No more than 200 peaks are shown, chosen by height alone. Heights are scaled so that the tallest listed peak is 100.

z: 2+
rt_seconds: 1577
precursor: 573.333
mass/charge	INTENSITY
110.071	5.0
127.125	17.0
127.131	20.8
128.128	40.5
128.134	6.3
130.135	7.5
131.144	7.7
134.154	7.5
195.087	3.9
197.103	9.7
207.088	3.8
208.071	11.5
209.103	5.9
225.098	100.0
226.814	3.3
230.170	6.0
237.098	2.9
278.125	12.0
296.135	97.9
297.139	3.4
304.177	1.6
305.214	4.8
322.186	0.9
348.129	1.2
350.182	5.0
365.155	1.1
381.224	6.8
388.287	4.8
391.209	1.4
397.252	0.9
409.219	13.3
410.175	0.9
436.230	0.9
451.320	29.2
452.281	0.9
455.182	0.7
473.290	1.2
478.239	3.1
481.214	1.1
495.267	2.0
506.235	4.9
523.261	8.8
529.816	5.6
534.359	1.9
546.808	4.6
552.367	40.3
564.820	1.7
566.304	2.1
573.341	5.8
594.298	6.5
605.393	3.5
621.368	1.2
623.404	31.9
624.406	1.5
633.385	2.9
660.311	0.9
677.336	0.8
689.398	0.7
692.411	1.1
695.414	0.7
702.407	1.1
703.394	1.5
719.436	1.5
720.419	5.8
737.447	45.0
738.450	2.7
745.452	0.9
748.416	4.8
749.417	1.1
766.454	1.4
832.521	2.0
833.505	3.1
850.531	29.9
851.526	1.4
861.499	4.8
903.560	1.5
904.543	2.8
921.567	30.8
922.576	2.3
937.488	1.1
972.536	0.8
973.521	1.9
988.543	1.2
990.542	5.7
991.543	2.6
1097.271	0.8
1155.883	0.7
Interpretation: SHALNATK(+304.21)
Confidence: high, 99%
Elemental formula: C43[13C]7H85N13[15N]2O15 | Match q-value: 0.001 | Order not fixed by the main ion series: none
Explained peaks: 451.32 y(1), 552.37 y(2), 623.40 y(3), 737.45 y(4), 850.53 y(5), 921.57 y(6), 529.82 y(7)++, 225.10 b(2), 296.14 b(3), 409.22 b(4), 523.26 b(5), 594.30 b(6), 534.36 y(2)-H2O, 605.39 y(3)-H2O, 719.44 y(4)-H2O, 720.42 y(4)-NH3, 832.52 y(5)-H2O, 833.51 y(5)-NH3, 903.56 y(6)-H2O, 904.54 y(6)-NH3, 452.28 y(6)-H2O++, 207.09 b(2)-H2O, 278.13 b(3)-H2O, 391.21 b(4)-H2O, 506.24 b(5)-NH3, 677.34 b(7)-H2O, 197.10 a(2), 381.22 a(4), 495.27 a(5), 566.30 a(6), 564.82 parent-NH3++, 209.10 int HA, 322.19 int HAL, 436.23 int HALN, 110.07 imm H, 305.21 intact tag, 127.13 reporter, 127.13 reporter, 128.13 reporter, 128.13 reporter, 130.14 reporter, 131.14 reporter, 134.15 reporter, 297.14 b(3) isotope, 624.41 y(3) isotope, 738.45 y(4) isotope, 922.58 y(6) isotope

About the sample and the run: Protease used: trypsin. MS instrument: Orbitrap Fusion Lumos.